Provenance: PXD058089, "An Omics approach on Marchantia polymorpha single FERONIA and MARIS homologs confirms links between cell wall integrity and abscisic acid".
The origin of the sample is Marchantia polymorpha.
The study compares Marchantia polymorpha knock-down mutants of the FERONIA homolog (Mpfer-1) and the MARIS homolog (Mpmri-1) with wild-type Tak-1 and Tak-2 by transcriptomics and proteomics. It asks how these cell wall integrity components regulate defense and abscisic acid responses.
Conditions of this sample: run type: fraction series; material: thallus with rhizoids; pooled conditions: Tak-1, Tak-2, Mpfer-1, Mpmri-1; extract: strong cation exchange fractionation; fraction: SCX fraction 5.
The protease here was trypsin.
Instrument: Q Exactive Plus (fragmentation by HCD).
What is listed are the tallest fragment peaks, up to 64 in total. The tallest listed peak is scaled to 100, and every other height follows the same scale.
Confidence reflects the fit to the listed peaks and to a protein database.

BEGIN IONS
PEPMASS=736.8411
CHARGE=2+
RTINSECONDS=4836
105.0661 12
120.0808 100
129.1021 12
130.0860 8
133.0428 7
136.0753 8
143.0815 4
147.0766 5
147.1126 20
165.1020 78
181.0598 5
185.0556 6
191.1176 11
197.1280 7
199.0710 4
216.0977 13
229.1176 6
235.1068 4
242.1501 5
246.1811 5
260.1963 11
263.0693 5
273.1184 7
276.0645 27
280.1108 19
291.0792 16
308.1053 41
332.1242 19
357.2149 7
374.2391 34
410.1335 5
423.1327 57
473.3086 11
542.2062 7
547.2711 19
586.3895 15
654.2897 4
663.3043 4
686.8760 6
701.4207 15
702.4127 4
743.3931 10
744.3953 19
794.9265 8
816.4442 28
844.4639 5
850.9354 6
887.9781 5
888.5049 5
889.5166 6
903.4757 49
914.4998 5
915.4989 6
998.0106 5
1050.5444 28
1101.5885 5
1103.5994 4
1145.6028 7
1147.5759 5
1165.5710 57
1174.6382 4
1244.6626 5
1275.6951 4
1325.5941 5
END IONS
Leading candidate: FC(cam)DFSN(deam)DLVNLK
Confidence: firm, 99%
Mass error: +1.6 ppm
Share of listed intensity explained: 60%
Cleavages seen: 11 of 11
Order taken from the database: none
Assigned peaks: y(1)+ (147.1126), y(2)+ (260.1963), y(3)+ (374.2391), y(4)+ (473.3086), y(5)+ (586.3895), y(6)+ (701.4207), y(7)+ (816.4442), y(8)+ (903.4757), y(9)+ (1050.5444), y(10)+ (1165.5710), y(11)+ (1325.5941), y(11)++ (663.3043), b(2)+ (308.1053), b(3)+ (423.1327), y(1)-H2O+ (129.1021), y(1)-NH3+ (130.0860), y(3)-NH3+ (357.2149), a(2)+ (280.1108), internal DL (229.1176), internal FS (235.1068), internal C(cam)D (276.0645), imm F (120.0808), imm C(cam) (133.0428)